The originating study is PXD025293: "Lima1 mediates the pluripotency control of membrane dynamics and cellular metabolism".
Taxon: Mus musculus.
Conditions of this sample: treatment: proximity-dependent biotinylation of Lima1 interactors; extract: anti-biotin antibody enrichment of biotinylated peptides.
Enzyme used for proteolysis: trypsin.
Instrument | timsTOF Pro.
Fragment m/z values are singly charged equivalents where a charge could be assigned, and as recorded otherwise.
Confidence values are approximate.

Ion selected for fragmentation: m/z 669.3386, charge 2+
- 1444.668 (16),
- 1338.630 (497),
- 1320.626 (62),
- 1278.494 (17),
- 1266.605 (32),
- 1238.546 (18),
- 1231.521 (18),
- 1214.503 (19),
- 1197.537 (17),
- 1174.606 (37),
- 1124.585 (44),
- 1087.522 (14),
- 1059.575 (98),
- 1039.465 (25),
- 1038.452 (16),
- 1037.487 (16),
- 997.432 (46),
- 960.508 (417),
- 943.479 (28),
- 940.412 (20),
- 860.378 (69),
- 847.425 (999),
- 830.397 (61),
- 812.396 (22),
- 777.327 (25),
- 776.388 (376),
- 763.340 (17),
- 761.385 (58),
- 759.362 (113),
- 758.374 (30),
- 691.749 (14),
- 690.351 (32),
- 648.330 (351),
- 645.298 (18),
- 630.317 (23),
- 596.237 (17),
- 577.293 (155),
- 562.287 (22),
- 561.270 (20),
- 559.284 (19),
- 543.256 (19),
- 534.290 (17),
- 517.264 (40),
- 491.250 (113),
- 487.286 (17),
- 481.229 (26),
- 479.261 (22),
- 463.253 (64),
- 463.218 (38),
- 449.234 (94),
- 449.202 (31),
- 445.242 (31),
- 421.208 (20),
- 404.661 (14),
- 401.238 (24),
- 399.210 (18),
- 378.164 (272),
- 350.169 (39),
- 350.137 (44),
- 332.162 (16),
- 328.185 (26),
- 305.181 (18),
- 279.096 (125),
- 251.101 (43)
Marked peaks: 305.181 (y3 +TGK), 449.234 (y5 +SG), 577.293 (y6 +Q), 648.330 (y7 +A), 776.388 (y8 +Q), 847.425 (y9 +A), 960.508 (y10 +I), 1059.575 (y11 +V), 1174.606 (y12 +D), 279.096 (b2 +YD), 378.164 (b3 +V), 491.250 (b4 +I), 562.287 (b5 +A), 690.351 (b6 +Q), 761.385 (b7 +A), 559.284 (y6-H2O), 630.317 (y7-H2O), 758.374 (y8-H2O), 759.362 (y8-NH3), 830.397 (y9-NH3), 943.479 (y10-NH3), 251.101 (a2), 350.169 (a3), 463.253 (a4), 534.290 (a5), 328.185 (int DVI)
Best candidate: YDVIAQAQSGTGK 99%
Calculated monoisotopic mass: 1336.6623 Da
Mass error: +0.3 ppm
Explained intensity: 72%
Backbone bonds with an ion: 9 of 12
Measured neutral mass: 1336.663 Da
Specificity: one end was not made by the enzyme